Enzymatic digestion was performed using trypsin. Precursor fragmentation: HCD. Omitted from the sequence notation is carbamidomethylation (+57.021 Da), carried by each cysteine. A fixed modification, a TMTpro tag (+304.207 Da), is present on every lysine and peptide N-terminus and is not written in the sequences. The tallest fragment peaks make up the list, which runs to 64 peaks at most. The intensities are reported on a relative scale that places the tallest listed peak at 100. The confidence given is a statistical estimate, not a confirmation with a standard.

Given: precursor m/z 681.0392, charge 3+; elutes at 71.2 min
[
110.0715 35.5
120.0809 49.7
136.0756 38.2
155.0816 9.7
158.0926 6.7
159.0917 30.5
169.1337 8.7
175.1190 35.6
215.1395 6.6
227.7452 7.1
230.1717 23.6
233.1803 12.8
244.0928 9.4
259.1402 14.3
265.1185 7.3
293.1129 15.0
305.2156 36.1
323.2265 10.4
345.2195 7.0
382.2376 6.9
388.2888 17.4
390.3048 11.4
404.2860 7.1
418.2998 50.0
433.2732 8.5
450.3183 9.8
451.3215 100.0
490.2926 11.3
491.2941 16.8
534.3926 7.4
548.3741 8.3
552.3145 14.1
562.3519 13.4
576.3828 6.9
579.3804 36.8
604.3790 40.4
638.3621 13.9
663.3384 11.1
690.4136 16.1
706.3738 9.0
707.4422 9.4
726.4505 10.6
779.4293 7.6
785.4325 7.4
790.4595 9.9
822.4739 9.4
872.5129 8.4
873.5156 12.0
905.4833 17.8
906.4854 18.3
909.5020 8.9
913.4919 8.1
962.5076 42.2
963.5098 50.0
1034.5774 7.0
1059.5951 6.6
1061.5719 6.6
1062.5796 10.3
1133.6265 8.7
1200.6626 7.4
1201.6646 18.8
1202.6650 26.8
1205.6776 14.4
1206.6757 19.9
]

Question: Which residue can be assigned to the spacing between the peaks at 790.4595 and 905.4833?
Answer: Gap 115.0238: aspartate (D), residue mass 115.0269.

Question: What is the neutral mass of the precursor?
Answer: Neutral mass: 2040.096 Da; formula: (m/z − 1.00728) × 3.

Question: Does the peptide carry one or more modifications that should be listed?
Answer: Nope.

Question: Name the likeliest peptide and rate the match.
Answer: LWWDGVASDQQK
Conf.: very strong, 99%

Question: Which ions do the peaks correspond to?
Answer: y1 at 451.3215, b1 at 418.2998, y6-17 at 963.5098, b5 at 962.5076, b2 at 604.3790, y2 at 579.3804, intact tag at 305.2156, imm W at 159.0917, b4+i at 906.4854, b4 at 905.4833, y3-17 at 690.4136, y2-17 at 562.3519, a1 at 390.3048, y7-17 at 1062.5796, b3 at 790.4595, int(DQ) at 244.0928, y4 at 822.4739, y3 at 707.4422, y5 at 909.5020, a2 at 576.3828, b6 at 1061.5719